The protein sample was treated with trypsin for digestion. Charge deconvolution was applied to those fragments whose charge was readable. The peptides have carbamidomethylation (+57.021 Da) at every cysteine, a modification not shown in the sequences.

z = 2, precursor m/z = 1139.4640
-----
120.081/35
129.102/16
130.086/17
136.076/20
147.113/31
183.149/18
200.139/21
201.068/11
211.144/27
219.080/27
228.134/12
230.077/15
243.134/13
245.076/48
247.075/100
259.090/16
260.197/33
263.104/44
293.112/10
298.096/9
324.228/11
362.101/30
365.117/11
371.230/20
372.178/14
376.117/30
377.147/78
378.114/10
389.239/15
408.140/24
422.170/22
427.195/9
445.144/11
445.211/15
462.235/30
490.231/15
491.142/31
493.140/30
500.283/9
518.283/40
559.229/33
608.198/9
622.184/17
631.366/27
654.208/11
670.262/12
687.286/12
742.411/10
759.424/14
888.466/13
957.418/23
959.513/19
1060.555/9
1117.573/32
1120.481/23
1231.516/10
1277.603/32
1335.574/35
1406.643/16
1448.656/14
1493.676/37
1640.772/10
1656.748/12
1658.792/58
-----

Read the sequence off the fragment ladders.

Taking the precursor at m/z 1139.4640 with its charge of 2+, we get a neutral mass of 2276.913 Da.

y ladder (C-terminus first), start = water + proton (19.018):
y1 147.113: +128.095 = K
y2 260.197: +113.084 = L/I
y3 389.239: +129.042 = E
y4 518.283: +129.044 = E
y5 631.366: +113.083 = L/I
y6 759.424: +128.058 = Q
y7 888.466: +129.042 = E
y8 959.513: +71.047 = A
y9 1060.555: +101.042 = T
y10 1117.573: +57.018 = G
y11 1277.603: +160.030 = C(+57.02)
y12 1406.643: +129.040 = E
y13 1493.676: +87.033 = S
y14 1656.748: +163.072 = Y
From the last y ion to the whole peptide (MH+): 621.17 = a stretch that the mass alone does not identify

The b series goes from the N-terminus, and its starting value is a proton (1.007):
b2 247.075: +246.068 = tentatively D + M, order unknown
b3 378.114: +131.039 = M
b4 493.140: +115.026 = D
b5 622.184: +129.044 = E

Sequence with mass gaps: (246.068 Da)MDEYSECGTAEQLEELK. L stands for leucine or isoleucine, which have the same mass.

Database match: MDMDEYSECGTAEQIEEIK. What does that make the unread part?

246.068 = MD (calculated 246.067)
Its calculated mass is 2276.912 Da, and the precursor gives 2276.913.

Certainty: 0.99
Peak annotations: 129.102 (y1-H2O+) | 130.086 (y1-NH3+) | 136.076 (Y immonium) | 147.113 (y1+) | 219.080 (a2+) | 247.075 (b2+) | 260.197 (y2+) | 362.101 (int(DMD)) | 371.230 (y3-H2O+) | 372.178 (int(IEE)) | 376.117 (int(MDE)) | 378.114 (b3+) | 389.239 (y3+) | 408.140 (int(DEY)) | 491.142 (int(DMDE)) | 493.140 (b4+) | 518.283 (y4+) | 622.184 (b5+) | 631.366 (y5+) | 759.424 (y6+) | 888.466 (y7+) | 959.513 (y8+) | 1060.555 (y9+) | 1117.573 (y10+) | 1277.603 (y11+) | 1406.643 (y12+) | 1493.676 (y13+) | 1656.748 (y14+)